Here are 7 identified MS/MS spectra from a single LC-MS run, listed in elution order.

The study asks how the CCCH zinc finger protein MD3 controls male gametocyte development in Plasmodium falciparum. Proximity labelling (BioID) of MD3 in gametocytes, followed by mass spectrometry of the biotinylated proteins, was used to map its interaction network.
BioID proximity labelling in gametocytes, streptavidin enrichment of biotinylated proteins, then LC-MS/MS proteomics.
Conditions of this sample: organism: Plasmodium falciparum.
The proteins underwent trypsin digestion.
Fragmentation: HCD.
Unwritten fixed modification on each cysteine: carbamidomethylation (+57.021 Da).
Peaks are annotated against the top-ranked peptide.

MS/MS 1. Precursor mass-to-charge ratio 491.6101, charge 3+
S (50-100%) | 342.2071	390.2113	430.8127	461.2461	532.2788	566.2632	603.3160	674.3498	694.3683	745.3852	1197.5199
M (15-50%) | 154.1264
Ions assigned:
390.2113,y4+
461.2461,y5+
532.2788,y6+
603.3160,y7+
674.3498,y8+
745.3852,y9+
Putative peptide: KTKEQIAAAAAASGR - 90%
Modified residues: none
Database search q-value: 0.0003

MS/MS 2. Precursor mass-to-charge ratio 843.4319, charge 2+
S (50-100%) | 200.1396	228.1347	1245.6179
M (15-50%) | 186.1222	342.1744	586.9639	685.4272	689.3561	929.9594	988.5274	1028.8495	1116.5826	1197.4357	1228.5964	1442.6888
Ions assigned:
200.1396,a2+
228.1347,b2+
342.1744,b3+
689.3561,y6+
988.5274,y9+
1116.5826,y11+
1228.5964,y12-NH3+
1245.6179,y12+
Putative peptide: NLNVEGAGNKNSNNLK - 90%
Modified residues: none
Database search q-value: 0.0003

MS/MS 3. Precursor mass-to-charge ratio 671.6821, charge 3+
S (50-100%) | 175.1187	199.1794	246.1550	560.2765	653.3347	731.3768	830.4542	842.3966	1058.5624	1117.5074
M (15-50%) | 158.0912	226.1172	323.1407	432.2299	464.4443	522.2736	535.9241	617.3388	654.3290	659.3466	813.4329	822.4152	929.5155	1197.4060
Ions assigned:
226.1172,b2-NH3+
617.3388,y5+
731.3768,y6+
813.4329,y7-NH3+
830.4542,y7+
842.3966,b7+
929.5155,y8+
1058.5624,y9+
Putative peptide: NKNIEENIEVVNNNNKK - 90%
Modified residues: none
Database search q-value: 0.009

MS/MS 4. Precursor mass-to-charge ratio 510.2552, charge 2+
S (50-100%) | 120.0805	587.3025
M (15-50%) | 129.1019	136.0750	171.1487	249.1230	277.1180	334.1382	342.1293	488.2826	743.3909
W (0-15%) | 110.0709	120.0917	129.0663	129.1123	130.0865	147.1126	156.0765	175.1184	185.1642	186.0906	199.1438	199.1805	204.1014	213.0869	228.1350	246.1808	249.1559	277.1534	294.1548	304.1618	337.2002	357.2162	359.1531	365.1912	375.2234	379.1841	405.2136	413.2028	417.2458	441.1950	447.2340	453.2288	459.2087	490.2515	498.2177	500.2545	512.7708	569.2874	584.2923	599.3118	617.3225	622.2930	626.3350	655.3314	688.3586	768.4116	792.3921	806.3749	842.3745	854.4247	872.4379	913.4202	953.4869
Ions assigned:
120.0805,immonium F
129.1019,y1-H2O+
130.0865,y1-NH3+
147.1126,y1+
213.0869,internal PD
246.1808,y2+
249.1230,a2+
277.1180,b2+
294.1548,y5++
334.1382,b3+
342.1293,internal PDE
357.2162,y3-H2O+
375.2234,y3+
441.1950,internal VPDE
490.2515,y4+
569.2874,y5-H2O+
587.3025,y5+
743.3909,y7+
854.4247,y8-H2O+
872.4379,y8+
Putative peptide: FEGVPDEVK - 99%
Modified residues: none
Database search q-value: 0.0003

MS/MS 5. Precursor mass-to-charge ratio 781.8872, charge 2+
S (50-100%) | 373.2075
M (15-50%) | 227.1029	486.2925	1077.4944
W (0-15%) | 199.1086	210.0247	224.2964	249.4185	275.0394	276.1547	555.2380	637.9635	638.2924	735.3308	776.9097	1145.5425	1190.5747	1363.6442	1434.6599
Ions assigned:
199.1086,internal PE-CO
227.1029,internal PE
276.1547,y2+
373.2075,y3+
486.2925,y4+
555.2380,b5-NH3+
735.3308,b6+
1077.4944,b9+
1190.5747,b10+
1363.6442,y11+
1434.6599,y12+
Putative peptide: KAEENYLNDIPEK - 99%
Modified residues: none
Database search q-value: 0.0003

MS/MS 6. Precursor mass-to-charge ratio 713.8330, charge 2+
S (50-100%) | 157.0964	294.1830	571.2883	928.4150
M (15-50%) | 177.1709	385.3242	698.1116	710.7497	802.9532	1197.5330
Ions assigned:
157.0964,b2+
294.1830,y2+
571.2883,y4+
928.4150,y7+
Putative peptide: GVDNLNNEYNFK - 90%
Modified residues: none
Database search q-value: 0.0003

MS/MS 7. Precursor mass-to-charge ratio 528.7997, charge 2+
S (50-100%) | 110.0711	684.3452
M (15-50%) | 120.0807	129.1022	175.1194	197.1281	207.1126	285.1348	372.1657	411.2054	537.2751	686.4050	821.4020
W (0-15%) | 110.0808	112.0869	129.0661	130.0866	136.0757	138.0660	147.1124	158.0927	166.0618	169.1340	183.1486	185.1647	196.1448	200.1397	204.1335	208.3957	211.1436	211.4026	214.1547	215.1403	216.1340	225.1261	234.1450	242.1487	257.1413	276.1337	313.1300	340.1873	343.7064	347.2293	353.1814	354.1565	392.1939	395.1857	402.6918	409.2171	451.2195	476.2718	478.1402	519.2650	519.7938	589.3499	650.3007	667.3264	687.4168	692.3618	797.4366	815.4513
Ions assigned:
129.1022,y1-H2O+
130.0866,y1-NH3+
147.1124,y1+
214.1547,a2+
216.1340,y2-H2O+
225.1261,b2-NH3+
234.1450,y2+
242.1487,b2+
343.7064,y6++
347.2293,y3+
353.1814,b3-H2O+
451.2195,b4-NH3+
476.2718,y4+
519.7938,prec-H2O++
589.3499,y5+
686.4050,y6+
692.3618,b6-H2O+
797.4366,y7-H2O+
815.4513,y7+
Putative peptide: QIEPIEISK - 99%
Modified residues: none
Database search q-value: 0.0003